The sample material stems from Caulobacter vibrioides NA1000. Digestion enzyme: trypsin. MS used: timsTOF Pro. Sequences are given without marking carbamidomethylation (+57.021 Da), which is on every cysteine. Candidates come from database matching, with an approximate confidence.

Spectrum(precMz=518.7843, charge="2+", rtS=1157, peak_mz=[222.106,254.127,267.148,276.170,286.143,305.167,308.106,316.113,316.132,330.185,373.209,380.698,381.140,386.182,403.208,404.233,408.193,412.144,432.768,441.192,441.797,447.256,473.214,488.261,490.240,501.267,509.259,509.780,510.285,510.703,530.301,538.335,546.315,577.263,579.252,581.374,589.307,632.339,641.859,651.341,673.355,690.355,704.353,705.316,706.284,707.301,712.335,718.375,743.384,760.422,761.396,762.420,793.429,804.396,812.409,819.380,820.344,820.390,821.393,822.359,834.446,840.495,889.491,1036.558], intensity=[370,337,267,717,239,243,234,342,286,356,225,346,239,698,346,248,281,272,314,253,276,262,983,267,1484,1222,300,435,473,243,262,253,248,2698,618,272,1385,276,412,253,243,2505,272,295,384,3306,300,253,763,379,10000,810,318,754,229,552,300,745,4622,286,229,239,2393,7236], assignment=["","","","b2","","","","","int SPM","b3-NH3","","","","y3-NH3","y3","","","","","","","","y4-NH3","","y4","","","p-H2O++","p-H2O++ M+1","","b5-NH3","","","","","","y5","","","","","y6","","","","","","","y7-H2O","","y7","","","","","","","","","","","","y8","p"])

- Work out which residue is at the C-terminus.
  Arginine, symbol R.

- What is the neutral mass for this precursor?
  With 1.00728 as the proton mass, (m/z − 1.00728) × 2 = 1035.554 Da.

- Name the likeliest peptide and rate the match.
  FKATVSPMR
Certainty: 0.99

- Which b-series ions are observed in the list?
  b2.